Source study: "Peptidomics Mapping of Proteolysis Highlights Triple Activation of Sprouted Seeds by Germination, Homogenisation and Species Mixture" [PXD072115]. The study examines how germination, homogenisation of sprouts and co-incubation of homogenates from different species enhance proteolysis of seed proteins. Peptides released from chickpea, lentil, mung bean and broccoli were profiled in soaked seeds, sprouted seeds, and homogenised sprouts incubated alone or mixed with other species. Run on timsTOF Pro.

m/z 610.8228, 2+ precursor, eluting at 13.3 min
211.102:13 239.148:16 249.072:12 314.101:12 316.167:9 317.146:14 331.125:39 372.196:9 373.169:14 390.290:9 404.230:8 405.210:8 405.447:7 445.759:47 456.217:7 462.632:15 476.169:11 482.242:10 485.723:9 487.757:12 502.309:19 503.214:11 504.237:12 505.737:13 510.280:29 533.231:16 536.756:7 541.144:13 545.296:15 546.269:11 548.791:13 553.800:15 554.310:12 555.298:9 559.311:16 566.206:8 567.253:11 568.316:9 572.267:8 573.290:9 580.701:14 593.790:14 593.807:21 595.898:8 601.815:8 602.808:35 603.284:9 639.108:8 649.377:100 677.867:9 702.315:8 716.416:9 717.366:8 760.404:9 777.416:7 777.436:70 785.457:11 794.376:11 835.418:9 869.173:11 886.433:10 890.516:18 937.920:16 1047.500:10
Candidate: NSEIQFKQAR 99%
Mods: none; Molecular formula: C52H85N17O17; Calculated monoisotopic mass: 1219.6309 Da; Precursor error: +0.1 ppm; Explained intensity: 40%; Bond coverage: 6 of 9; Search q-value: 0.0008; Source protein: Late embryogenesis abundant protein At3g53040 (LOC101492177, A0A1S3E2A8); Species: Cicer arietinum; Termini: one end was not made by the enzyme; Residues whose order the peaks leave open: K7-R10
Ions assigned:
y5: 649.377
y6: 777.436
y7²⁺: 445.759
b3: 331.125
y8²⁺: 510.280
y4: 502.309
y7: 890.516
y9²⁺: 553.800
b3-NH3: 314.101
y6-NH3: 760.404
int QFK: 404.230
b5: 572.267
precursor-H2O²⁺: 601.815
b6-NH3: 702.315